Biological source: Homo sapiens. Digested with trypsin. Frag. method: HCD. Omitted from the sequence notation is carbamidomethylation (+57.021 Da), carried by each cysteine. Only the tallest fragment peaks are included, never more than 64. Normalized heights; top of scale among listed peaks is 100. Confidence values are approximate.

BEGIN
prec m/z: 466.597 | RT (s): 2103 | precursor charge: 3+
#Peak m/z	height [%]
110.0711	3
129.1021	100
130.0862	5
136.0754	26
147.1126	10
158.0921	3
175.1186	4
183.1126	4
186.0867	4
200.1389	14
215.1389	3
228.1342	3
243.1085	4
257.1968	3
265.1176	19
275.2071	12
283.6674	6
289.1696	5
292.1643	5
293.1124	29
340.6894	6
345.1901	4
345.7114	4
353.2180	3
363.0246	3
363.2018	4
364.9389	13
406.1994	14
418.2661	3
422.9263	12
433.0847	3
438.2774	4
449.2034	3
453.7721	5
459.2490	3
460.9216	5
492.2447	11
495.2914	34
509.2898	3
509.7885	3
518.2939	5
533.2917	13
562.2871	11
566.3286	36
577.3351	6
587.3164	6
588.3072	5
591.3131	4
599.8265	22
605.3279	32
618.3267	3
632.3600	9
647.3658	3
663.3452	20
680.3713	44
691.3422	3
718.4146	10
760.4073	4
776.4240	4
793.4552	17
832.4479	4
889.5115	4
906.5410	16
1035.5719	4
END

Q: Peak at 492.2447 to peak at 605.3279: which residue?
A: Between the peaks lies a gap of 113.0832, matching leucine or isoleucine (L/I), for which the residue mass is 113.0841.

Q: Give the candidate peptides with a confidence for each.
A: {"AKYELLNAGYKK": "99%"}

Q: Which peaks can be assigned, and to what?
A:
m/z 129.10: y1-18
m/z 130.09: y1-17
m/z 136.08: Imm-Y
m/z 147.11: y1
m/z 158.09: internal NA-28
m/z 183.11: b2-17
m/z 186.09: internal NA
m/z 200.14: b2
m/z 228.13: internal LN
m/z 243.11: internal NAG
m/z 257.20: y2-18
m/z 265.12: internal YE-28
m/z 275.21: y2
m/z 283.67: y5^2
m/z 292.16: internal KY
m/z 293.11: internal YE
m/z 340.69: y6^2
m/z 345.19: b3-18
m/z 363.20: b3
m/z 406.20: internal YEL
m/z 453.77: y8^2
m/z 460.92: p-17^3
m/z 492.24: b4
m/z 495.29: y4
m/z 509.29: y9-18^2
m/z 509.79: y9-18^2 iso1
m/z 518.29: y9^2
m/z 562.29: b10^2
m/z 566.33: y5
m/z 577.34: a5
m/z 587.32: b5-18
m/z 588.31: b5-17
m/z 591.31: y10-17^2
m/z 599.83: y10^2
m/z 605.33: b5
m/z 663.35: y6-17
m/z 680.37: y6
m/z 718.41: b6
m/z 776.42: y7-17
m/z 793.46: y7
m/z 832.45: b7
m/z 889.51: y8-17
m/z 906.54: y8
m/z 1035.57: y9

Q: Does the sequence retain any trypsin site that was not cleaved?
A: Missed sites: 2, after K2 and K11.

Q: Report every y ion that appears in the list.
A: y1, y2, y4, y5, y6, y7, y8, y9 and y10.

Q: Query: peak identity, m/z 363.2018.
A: mz=363.2018; ion=b3; description=the first 3 residues (AKY), charge 1+